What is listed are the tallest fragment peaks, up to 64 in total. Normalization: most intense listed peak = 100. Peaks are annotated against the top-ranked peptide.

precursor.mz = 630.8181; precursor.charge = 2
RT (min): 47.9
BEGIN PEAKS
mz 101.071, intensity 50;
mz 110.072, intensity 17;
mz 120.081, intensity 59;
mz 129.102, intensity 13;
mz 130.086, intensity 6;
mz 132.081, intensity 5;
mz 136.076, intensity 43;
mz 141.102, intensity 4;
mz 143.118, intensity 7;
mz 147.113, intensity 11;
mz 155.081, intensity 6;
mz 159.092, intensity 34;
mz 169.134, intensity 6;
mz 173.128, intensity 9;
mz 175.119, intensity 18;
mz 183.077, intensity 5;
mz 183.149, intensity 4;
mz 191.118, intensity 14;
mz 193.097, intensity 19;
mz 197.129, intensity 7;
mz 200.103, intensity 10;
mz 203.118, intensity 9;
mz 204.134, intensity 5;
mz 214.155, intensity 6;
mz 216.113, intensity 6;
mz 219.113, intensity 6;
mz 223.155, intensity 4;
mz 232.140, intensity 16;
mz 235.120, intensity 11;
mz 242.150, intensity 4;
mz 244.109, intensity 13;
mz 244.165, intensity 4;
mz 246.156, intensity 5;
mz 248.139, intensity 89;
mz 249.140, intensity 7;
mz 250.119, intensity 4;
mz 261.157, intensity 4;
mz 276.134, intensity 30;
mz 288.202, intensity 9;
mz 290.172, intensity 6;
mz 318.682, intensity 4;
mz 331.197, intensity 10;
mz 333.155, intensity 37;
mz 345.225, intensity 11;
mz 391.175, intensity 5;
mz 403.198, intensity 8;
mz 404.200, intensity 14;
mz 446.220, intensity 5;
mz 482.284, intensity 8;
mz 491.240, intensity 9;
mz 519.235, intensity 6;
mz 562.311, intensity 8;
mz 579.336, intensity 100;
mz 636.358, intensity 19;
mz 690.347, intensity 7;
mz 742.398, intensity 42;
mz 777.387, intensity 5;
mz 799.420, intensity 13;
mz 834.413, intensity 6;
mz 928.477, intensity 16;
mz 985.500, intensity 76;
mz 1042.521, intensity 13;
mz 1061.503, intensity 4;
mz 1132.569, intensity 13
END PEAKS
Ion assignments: 175.119: y1 +R, 232.140: y2 +G, 345.225: y3 +L, 482.284: y4 +H, 579.336: y5 +P, 290.172: y5^2, 742.398: y6 +Y, 928.477: y7 +W, 985.500: y8 +G, 1132.569: y9 +F, 276.134: b2 +[+57.0215]-AF, 333.155: b3 +G, 519.235: b4 +W, 562.311: y5-NH3, 101.071: a1, 248.139: a2, 491.240: a4, 216.113: int GW-CO, 235.120: int PH, 244.109: int GW, 391.175: int FGW, 110.072: imm(H), 120.081: imm(F), 136.076: imm(Y), 159.092: imm(W)
Candidate: [+57.0215]-AFGWYPHLGR (0.90)
Error: +1.3 ppm | Explained intensity: 70% | Bonds covered: 9 of 9 | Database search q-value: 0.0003 | Protein match: Lactadherin (Mfge8, P21956)

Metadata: Organisms in this study: Homo sapiens and Mus musculus. Sample conditions: strain: 4T1 (breast cancer cell line); material: exosomes from cell culture supernatant; extract: sequential ultracentrifugation, tryptic digest. Protein digestion was performed with trypsin. Fragmentation | HCD.